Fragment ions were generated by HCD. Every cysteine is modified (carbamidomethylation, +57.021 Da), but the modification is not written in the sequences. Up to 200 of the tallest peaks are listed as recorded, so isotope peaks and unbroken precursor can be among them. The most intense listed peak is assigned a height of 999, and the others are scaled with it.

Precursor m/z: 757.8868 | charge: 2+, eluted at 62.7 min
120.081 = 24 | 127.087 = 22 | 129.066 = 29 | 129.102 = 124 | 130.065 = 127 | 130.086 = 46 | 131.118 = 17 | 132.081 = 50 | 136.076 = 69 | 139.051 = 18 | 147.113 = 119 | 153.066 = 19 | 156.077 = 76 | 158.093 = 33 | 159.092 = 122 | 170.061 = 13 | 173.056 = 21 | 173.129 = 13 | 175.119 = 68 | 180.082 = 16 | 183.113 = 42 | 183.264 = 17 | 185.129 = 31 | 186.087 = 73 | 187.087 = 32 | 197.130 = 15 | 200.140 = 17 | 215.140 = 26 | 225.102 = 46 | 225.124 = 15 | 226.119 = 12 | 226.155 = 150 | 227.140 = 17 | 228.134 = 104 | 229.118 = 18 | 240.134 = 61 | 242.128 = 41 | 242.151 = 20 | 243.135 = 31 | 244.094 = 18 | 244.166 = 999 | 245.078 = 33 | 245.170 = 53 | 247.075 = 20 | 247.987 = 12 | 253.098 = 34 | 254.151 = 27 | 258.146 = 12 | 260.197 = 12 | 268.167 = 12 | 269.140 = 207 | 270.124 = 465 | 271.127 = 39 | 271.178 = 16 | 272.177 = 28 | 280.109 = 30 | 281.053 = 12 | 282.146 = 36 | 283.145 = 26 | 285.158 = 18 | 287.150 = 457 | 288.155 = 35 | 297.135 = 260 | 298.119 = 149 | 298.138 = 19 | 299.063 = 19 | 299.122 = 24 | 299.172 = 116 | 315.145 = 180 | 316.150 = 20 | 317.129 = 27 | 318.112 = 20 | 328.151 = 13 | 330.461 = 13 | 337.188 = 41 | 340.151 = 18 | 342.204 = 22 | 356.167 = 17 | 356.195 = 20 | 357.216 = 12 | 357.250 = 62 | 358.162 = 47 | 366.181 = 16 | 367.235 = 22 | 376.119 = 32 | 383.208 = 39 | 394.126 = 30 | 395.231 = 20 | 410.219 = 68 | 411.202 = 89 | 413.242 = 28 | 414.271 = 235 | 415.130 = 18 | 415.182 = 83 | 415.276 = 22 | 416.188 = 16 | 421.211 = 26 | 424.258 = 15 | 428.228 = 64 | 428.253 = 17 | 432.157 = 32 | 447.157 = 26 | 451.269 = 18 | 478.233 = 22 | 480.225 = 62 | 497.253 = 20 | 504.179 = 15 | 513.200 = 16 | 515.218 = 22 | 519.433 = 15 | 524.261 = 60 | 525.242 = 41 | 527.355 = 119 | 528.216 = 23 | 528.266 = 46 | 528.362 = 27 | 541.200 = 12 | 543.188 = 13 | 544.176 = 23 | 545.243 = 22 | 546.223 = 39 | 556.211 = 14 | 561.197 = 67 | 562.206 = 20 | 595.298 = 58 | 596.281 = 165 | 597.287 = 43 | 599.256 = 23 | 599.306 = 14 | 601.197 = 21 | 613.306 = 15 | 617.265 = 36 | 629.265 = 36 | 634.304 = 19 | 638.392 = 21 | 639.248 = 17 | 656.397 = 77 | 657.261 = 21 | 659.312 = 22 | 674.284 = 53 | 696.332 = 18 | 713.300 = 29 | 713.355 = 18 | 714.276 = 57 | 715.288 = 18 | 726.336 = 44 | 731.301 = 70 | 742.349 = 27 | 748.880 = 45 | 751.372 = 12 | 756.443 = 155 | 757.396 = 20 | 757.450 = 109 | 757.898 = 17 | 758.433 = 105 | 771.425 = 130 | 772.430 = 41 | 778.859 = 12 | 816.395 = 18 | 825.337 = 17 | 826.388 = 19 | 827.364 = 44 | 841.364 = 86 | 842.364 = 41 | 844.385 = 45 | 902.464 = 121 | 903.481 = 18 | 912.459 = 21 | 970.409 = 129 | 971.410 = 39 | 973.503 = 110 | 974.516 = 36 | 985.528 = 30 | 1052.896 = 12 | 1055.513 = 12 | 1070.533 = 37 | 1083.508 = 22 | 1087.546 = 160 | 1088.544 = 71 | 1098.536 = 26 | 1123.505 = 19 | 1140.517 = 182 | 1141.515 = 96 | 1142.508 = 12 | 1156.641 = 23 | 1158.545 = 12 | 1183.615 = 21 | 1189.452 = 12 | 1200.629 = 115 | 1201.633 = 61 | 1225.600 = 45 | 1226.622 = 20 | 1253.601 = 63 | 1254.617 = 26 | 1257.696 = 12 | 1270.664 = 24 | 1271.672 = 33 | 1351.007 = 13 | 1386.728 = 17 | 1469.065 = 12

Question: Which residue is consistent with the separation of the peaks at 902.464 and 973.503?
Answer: Spacing 71.039 -> alanine (A), residue mass 71.037.

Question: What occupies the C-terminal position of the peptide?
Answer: Lysine, i.e. K.

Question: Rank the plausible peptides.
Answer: QWLNAMDEIGLPK 99%

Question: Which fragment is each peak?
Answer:
147.113: y1
244.166: y2
357.250: y3
414.271: y4
527.355: y5
656.397: y6
771.425: y7
902.464: y8
973.503: y9
1087.546: y10
1200.629: y11
315.145: b2
428.228: b3
613.306: b5
129.102: y1-H2O
130.086: y1-NH3
226.155: y2-H2O
227.140: y2-NH3
638.392: y6-H2O
297.135: b2-H2O
298.119: b2-NH3
410.219: b3-H2O
411.202: b3-NH3
524.261: b4-H2O
525.242: b4-NH3
595.298: b5-H2O
596.281: b5-NH3
726.336: b6-H2O
841.364: b7-H2O
970.409: b8-H2O
1140.517: b10-H2O
1253.601: b11-H2O
287.150: a2
748.880: precursor-H2O²⁺
158.093: int(NA-CO)
186.087: int(NA)
200.140: int(LN-CO)
215.140: int(EI-CO)
225.124: int(EI-H2O)
228.134: int(LN)
243.135: int(EI)
245.078: int(DE)
247.075: int(MD)
268.167: int(GLP)
299.172: int(LNA)
317.129: int(NAM)
318.112: int(AMD)
340.151: int(DEI-H2O)
358.162: int(DEI)
376.119: int(MDE)
413.242: int(EIGL)
415.182: int(DEIG)
432.157: int(NAMD)
447.157: int(AMDE)
159.092: W immonium
245.170: y2 M+1
288.155: a2 M+1
298.138: b2-H2O M+1
299.122: b2-NH3 M+1
316.150: b2 M+1
415.276: y4 M+1
416.188: int(DEIG) M+1
528.362: y5 M+1
597.287: b5-NH3 M+1
772.430: y7 M+1
842.364: b7-H2O M+1
971.410: b8-H2O M+1
1088.544: y10 M+1
1141.515: b10-H2O M+1
1201.633: y11 M+1

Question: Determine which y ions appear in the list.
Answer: y1, y2, y3, y4, y5, y6, y7, y8, y9, y10 and y11.

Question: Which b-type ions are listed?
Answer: b2, b3 and b5.